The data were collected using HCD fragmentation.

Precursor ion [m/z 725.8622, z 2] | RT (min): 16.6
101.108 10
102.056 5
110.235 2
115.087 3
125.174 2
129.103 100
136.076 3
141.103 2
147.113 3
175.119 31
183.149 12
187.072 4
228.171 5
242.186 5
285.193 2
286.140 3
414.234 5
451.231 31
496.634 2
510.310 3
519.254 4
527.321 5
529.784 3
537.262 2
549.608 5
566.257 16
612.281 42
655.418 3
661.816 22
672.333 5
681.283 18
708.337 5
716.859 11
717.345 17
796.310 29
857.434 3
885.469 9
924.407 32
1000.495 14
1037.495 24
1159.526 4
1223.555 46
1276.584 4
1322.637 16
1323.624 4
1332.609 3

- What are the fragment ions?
  * 175.12 = y1
* 451.23 = y3
* 566.26 = y4
* 681.28 = y5
* 796.31 = y6
* 924.41 = y7
* 1037.50 = y8
* 519.25 = y8^2
* 1223.56 = y10
* 612.28 = y10^2
* 1322.64 = y11
* 661.82 = y11^2
* 228.17 = b2
* 285.19 = b3
* 414.23 = b4
* 527.32 = b5
* 655.42 = b6
* 885.47 = b8
* 1000.50 = b9
* 101.11 = a1
* 716.86 = precursor-H2O^2
* 717.35 = precursor-NH3^2
* 187.07 = int(GE)
* 242.19 = int(LK)
* 286.14 = int(VGE)
* 102.06 = Imm-E

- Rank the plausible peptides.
  KVGELKDDDFER 0.99

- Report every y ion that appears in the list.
  y1, y3, y4, y5, y6, y7, y8, y10 and y11.